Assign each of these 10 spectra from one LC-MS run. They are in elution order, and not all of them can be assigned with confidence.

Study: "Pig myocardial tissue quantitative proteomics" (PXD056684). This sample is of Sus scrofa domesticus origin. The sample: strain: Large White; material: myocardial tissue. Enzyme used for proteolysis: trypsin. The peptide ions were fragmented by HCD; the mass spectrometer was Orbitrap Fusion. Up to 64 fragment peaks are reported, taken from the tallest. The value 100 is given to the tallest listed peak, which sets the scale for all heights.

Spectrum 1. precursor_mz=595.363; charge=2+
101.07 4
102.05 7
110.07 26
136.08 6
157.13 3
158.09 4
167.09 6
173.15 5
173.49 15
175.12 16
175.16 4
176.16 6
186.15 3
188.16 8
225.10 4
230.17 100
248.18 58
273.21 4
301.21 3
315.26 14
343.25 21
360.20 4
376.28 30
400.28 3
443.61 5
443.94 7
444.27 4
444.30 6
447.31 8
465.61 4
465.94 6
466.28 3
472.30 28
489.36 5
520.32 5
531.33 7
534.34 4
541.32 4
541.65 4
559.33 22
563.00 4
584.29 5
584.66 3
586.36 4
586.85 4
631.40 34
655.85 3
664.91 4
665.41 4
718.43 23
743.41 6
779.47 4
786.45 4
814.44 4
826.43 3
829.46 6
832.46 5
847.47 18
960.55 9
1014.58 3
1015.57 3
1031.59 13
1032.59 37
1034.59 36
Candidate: [TMT6plex]-LESPSAK[TMT6plex] (prob. 90%)
Chemical formula: C47[13C]8H94N10[15N]2O16
Calculated mass: 1188.7120 Da
Intensity explained: 50%
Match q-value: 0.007
Labelled peaks:
102.05  imm E
230.17  intact tag
315.26  a1
343.25  b1
376.28  y1
444.30  a2
447.31  y2
472.30  b2
531.33  a3
534.34  y3
541.32  b3-H2O
559.33  b3
586.36  p-H2O++
586.85  p-NH3++
631.40  y4
718.43  y5
743.41  b5
786.45  a6
814.44  b6
829.46  y6-H2O
847.47  y6

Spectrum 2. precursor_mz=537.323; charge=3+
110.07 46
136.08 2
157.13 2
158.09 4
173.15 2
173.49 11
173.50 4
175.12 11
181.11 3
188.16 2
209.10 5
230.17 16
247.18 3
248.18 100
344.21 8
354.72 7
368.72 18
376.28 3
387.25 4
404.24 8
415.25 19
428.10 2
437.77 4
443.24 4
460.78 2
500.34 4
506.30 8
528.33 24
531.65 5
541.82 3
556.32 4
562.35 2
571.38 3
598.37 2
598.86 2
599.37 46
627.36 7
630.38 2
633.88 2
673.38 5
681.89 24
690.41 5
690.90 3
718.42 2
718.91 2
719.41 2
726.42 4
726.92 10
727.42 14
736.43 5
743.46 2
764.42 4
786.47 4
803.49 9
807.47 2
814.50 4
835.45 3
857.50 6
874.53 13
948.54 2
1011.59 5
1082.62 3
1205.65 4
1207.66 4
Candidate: unknown

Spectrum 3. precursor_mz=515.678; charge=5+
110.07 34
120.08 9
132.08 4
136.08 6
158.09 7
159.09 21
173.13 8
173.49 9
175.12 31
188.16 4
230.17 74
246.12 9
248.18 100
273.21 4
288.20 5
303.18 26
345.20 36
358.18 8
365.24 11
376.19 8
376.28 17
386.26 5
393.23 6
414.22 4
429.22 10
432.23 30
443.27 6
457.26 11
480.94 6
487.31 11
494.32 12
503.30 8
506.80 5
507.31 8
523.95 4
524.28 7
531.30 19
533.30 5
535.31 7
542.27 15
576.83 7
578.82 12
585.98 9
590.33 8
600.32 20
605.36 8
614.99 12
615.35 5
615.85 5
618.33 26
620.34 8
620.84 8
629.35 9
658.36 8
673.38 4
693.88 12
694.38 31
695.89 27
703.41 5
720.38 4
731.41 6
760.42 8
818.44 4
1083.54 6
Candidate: not identified

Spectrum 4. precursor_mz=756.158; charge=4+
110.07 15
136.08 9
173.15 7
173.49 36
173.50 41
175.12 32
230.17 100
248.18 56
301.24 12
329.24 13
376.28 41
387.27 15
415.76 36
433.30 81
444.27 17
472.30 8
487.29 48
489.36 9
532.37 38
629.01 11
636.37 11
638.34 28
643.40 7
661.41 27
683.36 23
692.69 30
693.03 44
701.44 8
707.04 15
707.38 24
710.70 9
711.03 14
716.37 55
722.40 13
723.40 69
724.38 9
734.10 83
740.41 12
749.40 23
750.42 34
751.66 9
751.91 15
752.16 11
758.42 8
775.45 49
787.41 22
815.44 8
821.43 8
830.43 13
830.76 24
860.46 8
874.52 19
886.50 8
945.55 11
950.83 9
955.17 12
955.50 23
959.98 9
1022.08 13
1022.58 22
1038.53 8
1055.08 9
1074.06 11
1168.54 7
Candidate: unidentified

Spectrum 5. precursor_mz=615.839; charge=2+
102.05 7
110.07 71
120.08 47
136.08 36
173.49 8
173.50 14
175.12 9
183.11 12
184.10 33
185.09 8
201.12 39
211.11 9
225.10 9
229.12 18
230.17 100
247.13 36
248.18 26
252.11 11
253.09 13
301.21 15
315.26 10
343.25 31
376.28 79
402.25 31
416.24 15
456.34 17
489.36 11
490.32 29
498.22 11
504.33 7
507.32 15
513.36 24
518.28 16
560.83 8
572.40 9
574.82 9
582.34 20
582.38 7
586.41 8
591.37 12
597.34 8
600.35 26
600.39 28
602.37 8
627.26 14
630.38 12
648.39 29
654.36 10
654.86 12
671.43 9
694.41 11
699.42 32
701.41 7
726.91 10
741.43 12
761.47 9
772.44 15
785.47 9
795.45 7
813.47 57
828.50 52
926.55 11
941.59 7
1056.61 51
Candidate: unidentified

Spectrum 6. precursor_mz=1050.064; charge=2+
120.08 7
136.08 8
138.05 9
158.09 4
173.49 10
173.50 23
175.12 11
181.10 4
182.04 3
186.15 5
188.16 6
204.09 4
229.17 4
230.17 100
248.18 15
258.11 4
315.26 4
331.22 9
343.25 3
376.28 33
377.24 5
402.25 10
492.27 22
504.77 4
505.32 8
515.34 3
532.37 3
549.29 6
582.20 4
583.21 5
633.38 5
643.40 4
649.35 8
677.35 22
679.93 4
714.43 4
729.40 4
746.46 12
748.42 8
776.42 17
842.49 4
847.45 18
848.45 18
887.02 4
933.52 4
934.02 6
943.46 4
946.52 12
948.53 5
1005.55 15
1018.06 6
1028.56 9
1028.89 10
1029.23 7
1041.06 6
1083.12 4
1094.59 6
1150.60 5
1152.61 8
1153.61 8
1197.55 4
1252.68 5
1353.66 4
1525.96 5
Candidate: unknown
Several fragments fit a peptide of similar m/z: [TMT6plex]-FDGQVAVFGSDLQEK[TMT6plex] [z=2] - y1 376.28, b2 492.27, y2 505.32, b3 549.29, y3 633.38, b4 677.35, y4 746.46, b5 776.42, b6 847.45, b7 946.52, y7 1005.55, y8 1152.61

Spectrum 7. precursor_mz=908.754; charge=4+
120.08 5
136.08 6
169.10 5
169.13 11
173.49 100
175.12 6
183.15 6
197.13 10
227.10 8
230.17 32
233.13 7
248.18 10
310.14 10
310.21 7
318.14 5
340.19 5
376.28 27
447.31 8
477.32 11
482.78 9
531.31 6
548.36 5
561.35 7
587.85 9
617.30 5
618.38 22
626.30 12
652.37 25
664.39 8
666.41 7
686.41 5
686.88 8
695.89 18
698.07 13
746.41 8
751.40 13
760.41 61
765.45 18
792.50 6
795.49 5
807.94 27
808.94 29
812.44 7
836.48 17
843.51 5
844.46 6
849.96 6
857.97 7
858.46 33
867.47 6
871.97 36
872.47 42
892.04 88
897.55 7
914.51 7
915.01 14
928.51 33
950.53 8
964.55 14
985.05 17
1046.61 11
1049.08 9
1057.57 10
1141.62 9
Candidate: unidentified

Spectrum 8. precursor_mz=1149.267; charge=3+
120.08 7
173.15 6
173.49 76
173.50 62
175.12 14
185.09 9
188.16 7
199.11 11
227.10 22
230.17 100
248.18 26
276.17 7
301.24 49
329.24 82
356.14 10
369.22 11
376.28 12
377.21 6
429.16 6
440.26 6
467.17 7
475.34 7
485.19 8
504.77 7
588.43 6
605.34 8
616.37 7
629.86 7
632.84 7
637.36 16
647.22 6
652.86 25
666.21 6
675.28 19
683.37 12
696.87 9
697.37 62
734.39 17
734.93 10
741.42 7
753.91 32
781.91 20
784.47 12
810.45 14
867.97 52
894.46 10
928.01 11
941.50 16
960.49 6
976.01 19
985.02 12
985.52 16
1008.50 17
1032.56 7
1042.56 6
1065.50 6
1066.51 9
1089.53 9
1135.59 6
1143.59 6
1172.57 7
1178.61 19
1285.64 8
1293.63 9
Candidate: unknown

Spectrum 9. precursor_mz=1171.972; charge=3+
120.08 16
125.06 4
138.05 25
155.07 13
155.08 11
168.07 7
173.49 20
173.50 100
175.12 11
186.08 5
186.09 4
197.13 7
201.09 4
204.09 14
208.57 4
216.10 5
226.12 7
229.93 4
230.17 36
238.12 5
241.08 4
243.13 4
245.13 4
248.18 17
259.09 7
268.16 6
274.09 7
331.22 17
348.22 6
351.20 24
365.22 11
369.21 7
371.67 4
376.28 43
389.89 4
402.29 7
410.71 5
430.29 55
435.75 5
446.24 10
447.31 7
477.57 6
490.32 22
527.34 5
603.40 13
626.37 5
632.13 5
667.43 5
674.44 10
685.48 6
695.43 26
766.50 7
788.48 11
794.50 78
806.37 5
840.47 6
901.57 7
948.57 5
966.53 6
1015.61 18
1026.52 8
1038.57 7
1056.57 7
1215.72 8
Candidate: no confident match
Several fragments fit a peptide of similar m/z: [TMT6plex]-TVPPAVPGITFLSGGQSEEEASINLNAINK[TMT6plex] [z=3] - y1 376.28, b2 430.29, y2 490.32, b3 527.34, y3 603.40, y4 674.44, b5 695.43, y5 788.48, b6 794.50, y6 901.57, b8 948.57, y7 1015.61, y9 1215.72

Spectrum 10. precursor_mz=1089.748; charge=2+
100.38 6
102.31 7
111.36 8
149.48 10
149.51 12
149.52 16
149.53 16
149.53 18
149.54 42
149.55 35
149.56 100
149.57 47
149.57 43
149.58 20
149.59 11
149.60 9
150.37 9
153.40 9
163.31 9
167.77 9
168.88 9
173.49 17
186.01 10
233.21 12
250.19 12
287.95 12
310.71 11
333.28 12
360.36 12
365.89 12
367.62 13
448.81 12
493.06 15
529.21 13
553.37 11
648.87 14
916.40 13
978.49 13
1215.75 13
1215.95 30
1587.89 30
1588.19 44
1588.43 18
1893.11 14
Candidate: unidentified